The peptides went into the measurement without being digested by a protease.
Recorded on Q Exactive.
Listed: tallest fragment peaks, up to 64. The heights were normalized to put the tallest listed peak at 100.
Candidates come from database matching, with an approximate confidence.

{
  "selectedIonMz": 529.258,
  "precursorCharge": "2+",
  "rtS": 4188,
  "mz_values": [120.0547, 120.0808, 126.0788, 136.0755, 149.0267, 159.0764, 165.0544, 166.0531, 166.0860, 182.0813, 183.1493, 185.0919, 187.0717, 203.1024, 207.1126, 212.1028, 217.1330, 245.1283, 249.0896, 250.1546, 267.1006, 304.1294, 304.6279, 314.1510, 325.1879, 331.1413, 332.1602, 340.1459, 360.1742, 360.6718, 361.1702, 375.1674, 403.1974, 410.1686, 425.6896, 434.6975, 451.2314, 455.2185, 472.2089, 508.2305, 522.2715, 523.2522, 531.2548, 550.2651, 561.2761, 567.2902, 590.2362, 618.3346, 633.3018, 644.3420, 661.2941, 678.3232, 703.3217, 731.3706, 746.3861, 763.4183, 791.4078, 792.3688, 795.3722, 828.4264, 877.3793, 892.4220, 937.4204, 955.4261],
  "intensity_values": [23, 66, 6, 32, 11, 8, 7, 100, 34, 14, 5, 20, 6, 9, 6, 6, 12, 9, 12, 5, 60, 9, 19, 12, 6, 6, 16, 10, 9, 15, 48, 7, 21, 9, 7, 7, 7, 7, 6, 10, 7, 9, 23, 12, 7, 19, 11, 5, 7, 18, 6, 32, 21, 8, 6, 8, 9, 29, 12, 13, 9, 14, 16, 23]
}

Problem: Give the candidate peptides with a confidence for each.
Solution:
1. FPSFAQLTM[Oxidation], very high

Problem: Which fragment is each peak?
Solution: {"imm(F)": 120.0808, "y1": 166.0531, "y2-CH4SO": 203.1024, "a2": 217.1330, "b2": 245.1283, "y2-H2O": 249.0896, "y2": 267.1006, "b3-H2O": 314.1510, "b3": 332.1602, "int. PSFA": 403.1974, "a5": 522.2715, "int. PSFAQ": 531.2548, "b5": 550.2651, "int. PSFAQL": 644.3420, "b6-NH3": 661.2941, "b6": 678.3232, "a7": 763.4183, "b7": 791.4078, "y7-H2O": 795.3722, "y8-H2O": 892.4220}

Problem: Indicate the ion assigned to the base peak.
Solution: For m/z 166.0531, the assignment is y1: the last residue (M), charge 1+.

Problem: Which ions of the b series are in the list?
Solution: b2, b3, b5, b6 and b7.